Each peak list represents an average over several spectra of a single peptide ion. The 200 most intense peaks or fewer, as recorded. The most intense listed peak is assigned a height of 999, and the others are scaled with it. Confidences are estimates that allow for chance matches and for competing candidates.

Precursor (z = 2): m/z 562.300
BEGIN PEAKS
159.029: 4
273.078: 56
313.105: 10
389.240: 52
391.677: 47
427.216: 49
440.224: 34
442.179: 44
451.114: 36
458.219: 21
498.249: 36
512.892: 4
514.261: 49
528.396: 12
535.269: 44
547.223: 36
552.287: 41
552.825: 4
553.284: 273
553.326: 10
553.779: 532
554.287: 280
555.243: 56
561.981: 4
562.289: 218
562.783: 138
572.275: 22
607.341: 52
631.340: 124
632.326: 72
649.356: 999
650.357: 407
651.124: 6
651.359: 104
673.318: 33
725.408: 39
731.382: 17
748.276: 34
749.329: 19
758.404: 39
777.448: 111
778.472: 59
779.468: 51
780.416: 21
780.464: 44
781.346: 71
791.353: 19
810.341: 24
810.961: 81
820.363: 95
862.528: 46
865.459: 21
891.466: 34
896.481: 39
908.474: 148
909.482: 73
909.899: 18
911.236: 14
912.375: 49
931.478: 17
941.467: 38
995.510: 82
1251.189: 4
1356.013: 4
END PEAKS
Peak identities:
535.269,y4-NH3
553.284,p-H2O++
553.779,p-NH3++
554.287,p-NH3++ iso1
555.243,b5-NH3
562.289,p++
562.783,p++ iso1
572.275,b5
631.340,y5-H2O
632.326,y5-NH3
649.356,y5
650.357,y5 iso1
651.359,y5 iso2
673.318,b6
777.448,y6
891.466,y7-NH3
908.474,y7
909.482,y7 iso1
995.510,y8
Best hit: QSMKPTYIR
Assignment confidence: confident
Elemental formula: C49H82N14O14S
Calculated monoisotopic mass: 1122.5856 Da
Cleavages seen: 6 of 8

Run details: Sample source (organism): Zea mays. Method used for fragmentation: CID.